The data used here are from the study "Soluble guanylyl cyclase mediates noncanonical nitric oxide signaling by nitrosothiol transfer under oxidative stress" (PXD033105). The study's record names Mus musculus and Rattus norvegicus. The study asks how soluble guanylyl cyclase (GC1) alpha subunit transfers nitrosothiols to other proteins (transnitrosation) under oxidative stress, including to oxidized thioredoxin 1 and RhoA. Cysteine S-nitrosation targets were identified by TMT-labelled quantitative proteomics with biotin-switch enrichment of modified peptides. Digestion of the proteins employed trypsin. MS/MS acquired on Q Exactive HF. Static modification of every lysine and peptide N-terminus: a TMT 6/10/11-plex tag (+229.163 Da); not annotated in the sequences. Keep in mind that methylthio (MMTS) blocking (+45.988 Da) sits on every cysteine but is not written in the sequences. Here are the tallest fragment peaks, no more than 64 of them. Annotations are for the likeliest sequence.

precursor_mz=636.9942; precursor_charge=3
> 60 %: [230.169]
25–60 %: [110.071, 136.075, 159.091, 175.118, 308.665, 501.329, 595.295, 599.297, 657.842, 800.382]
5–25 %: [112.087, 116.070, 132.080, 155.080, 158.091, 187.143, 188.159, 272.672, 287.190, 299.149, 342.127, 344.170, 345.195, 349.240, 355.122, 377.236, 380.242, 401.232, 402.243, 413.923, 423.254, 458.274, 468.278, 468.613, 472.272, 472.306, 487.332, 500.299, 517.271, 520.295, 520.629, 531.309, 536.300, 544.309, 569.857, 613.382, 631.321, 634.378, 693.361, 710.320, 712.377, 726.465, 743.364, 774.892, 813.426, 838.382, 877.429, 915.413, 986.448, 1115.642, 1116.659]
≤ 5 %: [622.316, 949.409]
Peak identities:
mz,ion
175.118,y1
595.295,y4
710.320,y5
838.382,y6
345.195,b1
308.665,b3++
472.272,b6++
536.300,b7++
657.842,b9++
693.361,b10++
774.892,b11++
158.091,y1-NH3
344.170,y2-NH3
949.409,y7-NH3
599.297,b3-NH3
712.377,b4-NH3
813.426,b5-NH3
631.321,prec-NH3+++
112.087,R-NH3 immonium
136.075,Y immonium
159.091,W immonium
230.169,whole tag
Putative peptide: DRDITLQQDAYWR 99%
Mods: only the fixed ones | Chemical formula: C81[13C]4H130N23[15N]O26 | Theoretical neutral mass: 1907.9693 Da | Precursor neutral mass: 1907.961 Da